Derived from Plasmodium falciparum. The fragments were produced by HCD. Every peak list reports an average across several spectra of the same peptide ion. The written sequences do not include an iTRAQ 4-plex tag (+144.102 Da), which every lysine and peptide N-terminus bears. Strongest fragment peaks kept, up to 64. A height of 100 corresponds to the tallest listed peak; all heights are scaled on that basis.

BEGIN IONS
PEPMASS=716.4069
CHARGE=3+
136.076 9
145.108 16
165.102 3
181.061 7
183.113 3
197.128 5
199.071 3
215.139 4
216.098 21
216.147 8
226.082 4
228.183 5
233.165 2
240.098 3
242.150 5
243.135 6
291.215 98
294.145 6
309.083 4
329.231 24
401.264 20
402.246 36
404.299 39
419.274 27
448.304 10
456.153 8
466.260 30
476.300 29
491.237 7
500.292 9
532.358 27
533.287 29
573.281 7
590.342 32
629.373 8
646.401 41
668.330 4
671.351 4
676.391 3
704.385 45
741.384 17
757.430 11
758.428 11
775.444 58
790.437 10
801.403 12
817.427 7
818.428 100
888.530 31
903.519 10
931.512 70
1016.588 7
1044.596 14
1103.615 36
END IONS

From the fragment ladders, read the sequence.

Neutral precursor mass: 2146.199 Da, from m/z 716.4069 at charge 3+.

y series, read from the C-terminus, beginning at water plus a proton (19.018):
y1 291.215: +272.197 = K(+144.10)
y2 419.274: +128.059 = Q
y3 532.358: +113.084 = L/I
y4 646.401: +114.043 = N
y5 775.444: +129.043 = E
y6 888.530: +113.086 = L/I
y7 1016.588: +128.058 = Q
y8 1103.615: +87.027 = S
Difference between MH+ and the last y ion: 1043.59 = a stretch that the mass alone does not identify

b ions: N-terminus first, starting mass one proton (1.007):
b1 216.147: +215.140 = A with the terminal +144.10
b2 329.231: +113.084 = L/I
b3 476.300: +147.069 = F
b4 590.342: +114.042 = N
b5 704.385: +114.043 = N
b6 818.428: +114.043 = N
b7 931.512: +113.084 = L/I
b8 1044.596: +113.084 = L/I

ALFNNNLISQIENLQK matches; calculated mass 2146.199 Da. The steps do not tell L from I, so the letters chosen there are not shown by the ladders.

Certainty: 99%
Fragment assignments: 818.428 b6, 291.215 y1, 931.512 b7, 775.444 y5, 704.385 b5, 646.401 y4, 1103.615 y8, 402.246 y2-NH3, 590.342 b4, 888.530 y6, 476.300 b3, 532.358 y3, 419.274 y2, 329.231 b2, 216.098 SQ internal, 401.264 y2-H2O, 145.108 intact tag, 1044.596 b8, 801.403 b6-NH3, 757.430 y5-H2O, 790.437 a6, 448.304 a3, 903.519 a7, 216.147 b1, 629.373 y4-NH3, 1016.588 y7, 243.135 IE internal, 242.150 QI internal, 215.139 IE-CO internal, 676.391 a5